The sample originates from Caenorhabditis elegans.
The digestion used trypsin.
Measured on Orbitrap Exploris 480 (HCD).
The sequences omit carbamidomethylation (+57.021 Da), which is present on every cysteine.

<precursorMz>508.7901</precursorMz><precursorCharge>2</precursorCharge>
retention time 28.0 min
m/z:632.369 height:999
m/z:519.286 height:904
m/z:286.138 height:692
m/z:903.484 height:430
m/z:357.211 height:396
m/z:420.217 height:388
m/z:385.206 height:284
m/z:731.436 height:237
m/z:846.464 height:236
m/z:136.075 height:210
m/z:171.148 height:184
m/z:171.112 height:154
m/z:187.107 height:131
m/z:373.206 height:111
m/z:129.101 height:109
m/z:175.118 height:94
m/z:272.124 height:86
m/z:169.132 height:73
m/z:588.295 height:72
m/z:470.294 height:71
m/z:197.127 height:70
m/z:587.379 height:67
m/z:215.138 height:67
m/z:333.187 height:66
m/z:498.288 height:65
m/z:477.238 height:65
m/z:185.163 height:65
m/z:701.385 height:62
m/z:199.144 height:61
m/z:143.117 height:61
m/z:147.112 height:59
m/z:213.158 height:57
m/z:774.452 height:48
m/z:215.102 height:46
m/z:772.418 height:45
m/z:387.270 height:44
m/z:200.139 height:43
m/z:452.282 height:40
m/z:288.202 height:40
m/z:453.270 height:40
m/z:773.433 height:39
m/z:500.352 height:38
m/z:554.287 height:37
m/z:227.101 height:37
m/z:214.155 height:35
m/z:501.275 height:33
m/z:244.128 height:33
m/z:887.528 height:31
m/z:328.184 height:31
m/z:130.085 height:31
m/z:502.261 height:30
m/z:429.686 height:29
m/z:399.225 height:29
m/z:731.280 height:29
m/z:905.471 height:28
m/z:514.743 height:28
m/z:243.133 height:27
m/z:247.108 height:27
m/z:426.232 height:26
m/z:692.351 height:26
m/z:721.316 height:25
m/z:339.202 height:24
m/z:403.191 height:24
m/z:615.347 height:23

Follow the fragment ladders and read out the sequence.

The 2+ precursor at m/z 508.7901 corresponds to a neutral mass of 1015.566 Da.

The y ladder begins at 19.018 (water plus a proton) and is read from the C-terminus:
y1 175.118: +156.100 = R
y3 333.187: +158.069 = a gap that fits A + S, or G + T (order open)
y4 420.217: +87.030 = S
y5 519.286: +99.069 = V
y6 632.369: +113.083 = L/I
y7 731.436: +99.067 = V
y8 846.464: +115.028 = D
y9 903.484: +57.020 = G
Taking the last y ion from MH+ leaves 113.09 = L/I

b fragments, read from the N-terminus, starting with one proton (1.007):
b2 171.112: +170.105 = a gap that fits A + V, or G + L/I (order open)
b3 286.138: +115.026 = D
b4 385.206: +99.068 = V
b5 498.288: +113.082 = L/I

Reading, N- to C-terminus: LGDVLVS[158.069 Da]R (unresolved stretches are given as masses). Read L as L or I.

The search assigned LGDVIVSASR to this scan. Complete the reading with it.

158.069: AS, 158.069 by calculation
Calculated mass 1015.566 Da; observed 1015.566 Da.

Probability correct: 99%
Explained peaks:
* 632.369 = y6+
* 519.286 = y5+
* 286.138 = b3+
* 903.484 = y9+
* 357.211 = a4+
* 420.217 = y4+
* 385.206 = b4+
* 731.436 = y7+
* 846.464 = y8+
* 171.112 = b2+
* 187.107 = internal VS
* 175.118 = y1+
* 272.124 = internal GDV
* 470.294 = a5+
* 333.187 = y3+
* 498.288 = b5+
* 185.163 = internal VI-CO
* 143.117 = a2+
* 213.158 = internal VI
* 215.102 = internal DV
* 501.275 = y5-H2O+
* 328.184 = internal DVI
* 502.261 = y5-NH3+
* 403.191 = y4-NH3+
* 615.347 = y6-NH3+